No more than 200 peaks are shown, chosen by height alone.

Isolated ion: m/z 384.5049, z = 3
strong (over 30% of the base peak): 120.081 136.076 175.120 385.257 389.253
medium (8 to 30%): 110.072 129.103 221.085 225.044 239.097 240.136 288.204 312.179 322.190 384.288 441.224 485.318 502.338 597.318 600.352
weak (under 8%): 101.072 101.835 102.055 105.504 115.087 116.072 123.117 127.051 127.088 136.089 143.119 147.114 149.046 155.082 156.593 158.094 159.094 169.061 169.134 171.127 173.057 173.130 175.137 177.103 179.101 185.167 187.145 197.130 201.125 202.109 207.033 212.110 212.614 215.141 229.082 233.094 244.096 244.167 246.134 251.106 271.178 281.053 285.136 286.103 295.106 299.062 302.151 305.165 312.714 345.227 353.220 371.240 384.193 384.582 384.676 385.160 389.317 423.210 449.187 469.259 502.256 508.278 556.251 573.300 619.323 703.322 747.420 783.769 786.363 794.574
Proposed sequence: PGFM[Oxidation]FDEHR (prob. 99%)
PTMs: oxidation on M4
Formula: C51H70N14O15S
Error: +5.5 ppm
Explained intensity: 23%
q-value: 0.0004
Precursor neutral mass: 1150.493 Da
Residues the ladder does not order: P1-G2
Peaks accounted for: 102.055 is imm. E, 110.072 is imm. H, 120.081 is imm. F, 127.088 is a2, 155.082 is b2, 156.593 is y2++, 158.094 is y1-NH3, 175.120 is y1, 212.110 is y3-H2O++, 212.614 is y3-H2O++ isotope, 302.151 is b3, 312.179 is y2, 423.210 is y3-H2O, 441.224 is y3, 449.187 is b4, 556.251 is y4, 703.322 is y5

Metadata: Sample from Saccharomyces cerevisiae. Sample conditions: material: mitochondria; genotype: wild type; method: Orbitrap Exploris 480, DDA positive mode. The protease used was trypsin. Fragmentation was carried out by HCD.